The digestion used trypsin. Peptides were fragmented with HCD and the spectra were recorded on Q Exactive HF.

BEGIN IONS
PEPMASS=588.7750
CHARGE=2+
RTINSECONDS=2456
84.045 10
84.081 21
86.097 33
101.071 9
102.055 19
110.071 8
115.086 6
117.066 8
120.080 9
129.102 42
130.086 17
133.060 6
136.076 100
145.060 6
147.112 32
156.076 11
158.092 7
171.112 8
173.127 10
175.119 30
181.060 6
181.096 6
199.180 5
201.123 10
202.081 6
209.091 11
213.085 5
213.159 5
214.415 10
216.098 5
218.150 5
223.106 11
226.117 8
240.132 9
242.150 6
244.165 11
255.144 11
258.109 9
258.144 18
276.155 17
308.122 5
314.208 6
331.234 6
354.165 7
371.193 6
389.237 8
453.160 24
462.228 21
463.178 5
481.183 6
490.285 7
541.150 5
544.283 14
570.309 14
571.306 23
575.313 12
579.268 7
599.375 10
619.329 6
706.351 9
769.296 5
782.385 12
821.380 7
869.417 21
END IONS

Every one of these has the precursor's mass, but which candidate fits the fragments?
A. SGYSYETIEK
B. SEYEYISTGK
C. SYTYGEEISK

It is A, SGYSYETIEK. Matching b and y ions: 9 for A, 1 for B and 1 for C.

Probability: 0.99
Ion assignments: 84.045 (immonium E-18); 84.081 (immonium K-17); 86.097 (immonium L/I); 102.055 (immonium E); 117.066 (a(2)); 129.102 (y(1)-18); 130.086 (y(1)-17); 136.076 (immonium Y); 145.060 (b(2)); 147.112 (y(1)); 258.144 (y(2)-18); 276.155 (y(2)); 308.122 (b(3)); 389.237 (y(3)); 490.285 (y(4)); 619.329 (y(5)); 782.385 (y(6)); 869.417 (y(7))